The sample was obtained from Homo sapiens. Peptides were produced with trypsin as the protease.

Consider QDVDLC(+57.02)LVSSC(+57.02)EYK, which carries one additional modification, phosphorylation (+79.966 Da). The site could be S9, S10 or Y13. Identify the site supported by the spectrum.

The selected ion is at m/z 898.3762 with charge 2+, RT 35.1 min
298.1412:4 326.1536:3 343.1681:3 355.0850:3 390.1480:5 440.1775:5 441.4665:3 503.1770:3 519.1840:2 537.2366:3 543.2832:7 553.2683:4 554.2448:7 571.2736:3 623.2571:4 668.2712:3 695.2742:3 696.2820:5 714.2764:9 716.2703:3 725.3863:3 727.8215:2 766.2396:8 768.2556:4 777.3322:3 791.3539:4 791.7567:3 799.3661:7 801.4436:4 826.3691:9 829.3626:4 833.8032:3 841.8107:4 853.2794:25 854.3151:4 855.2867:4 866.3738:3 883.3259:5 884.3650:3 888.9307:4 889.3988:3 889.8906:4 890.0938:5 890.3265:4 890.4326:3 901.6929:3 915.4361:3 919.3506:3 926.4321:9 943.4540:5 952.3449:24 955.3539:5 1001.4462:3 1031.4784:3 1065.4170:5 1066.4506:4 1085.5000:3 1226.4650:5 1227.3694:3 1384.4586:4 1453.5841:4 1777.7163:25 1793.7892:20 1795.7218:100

The modification sits at Y13, so the peptide is QDVDLC(+57.02)LVSSC(+57.02)EY(+79.97)K. The ion evidence from y2 at 390.1480 and y3 at 519.1840 matches a modified Y13 and not a modification on S10. What is seen for y2 at 390.1480, y3 at 519.1840 and y5 at 766.2396 fits Y13 and does not fit S9.

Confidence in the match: 0.99
Peak labels: 390.1480 = y2, 440.1775 = b4-H2O, 519.1840 = y3, 553.2683 = b5-H2O, 554.2448 = b5-NH3, 571.2736 = b5, 714.2764 = b6-NH3, 766.2396 = y5, 826.3691 = b7-H2O, 853.2794 = y6, 926.4321 = b8-NH3, 943.4540 = b8, 952.3449 = y7, 1065.4170 = y8, 1453.5841 = y11, 1795.7218 = p